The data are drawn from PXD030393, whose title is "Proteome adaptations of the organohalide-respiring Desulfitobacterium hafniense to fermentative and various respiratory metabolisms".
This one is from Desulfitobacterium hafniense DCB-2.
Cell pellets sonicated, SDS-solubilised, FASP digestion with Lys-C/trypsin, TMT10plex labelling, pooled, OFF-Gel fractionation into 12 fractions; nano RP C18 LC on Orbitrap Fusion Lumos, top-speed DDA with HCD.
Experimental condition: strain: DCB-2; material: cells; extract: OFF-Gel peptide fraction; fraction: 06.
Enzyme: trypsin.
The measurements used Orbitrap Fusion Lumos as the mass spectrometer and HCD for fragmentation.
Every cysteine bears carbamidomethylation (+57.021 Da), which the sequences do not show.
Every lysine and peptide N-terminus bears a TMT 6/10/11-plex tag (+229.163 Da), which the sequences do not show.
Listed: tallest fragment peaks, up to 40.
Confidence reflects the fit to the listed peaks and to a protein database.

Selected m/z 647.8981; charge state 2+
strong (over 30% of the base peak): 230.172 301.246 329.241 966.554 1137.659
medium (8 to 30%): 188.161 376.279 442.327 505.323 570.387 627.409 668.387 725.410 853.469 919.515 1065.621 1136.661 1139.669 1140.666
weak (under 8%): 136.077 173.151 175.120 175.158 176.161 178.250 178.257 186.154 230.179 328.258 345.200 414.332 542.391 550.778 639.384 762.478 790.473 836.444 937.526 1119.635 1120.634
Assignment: VLQGYEK (prob. 99%)
Modified residues: only the fixed ones
Calculated mass: 1293.7698 Da
Precursor error: +9.1 ppm
Protein's organism: Desulfitobacterium hafniense
Neutral mass: 1293.782 Da
Ion assignments: 136.077 immonium Y, 230.172 intact tag, 301.246 a(1), 329.241 b(1), 376.279 y(1), 414.332 a(2), 442.327 b(2), 505.323 y(2), 542.391 a(3), 570.387 b(3), 627.409 b(4), 639.384 precursor-17^2+, 668.387 y(3), 725.410 y(4), 762.478 a(5), 790.473 b(5), 836.444 y(5)-17, 853.469 y(5), 919.515 b(6), 966.554 y(6)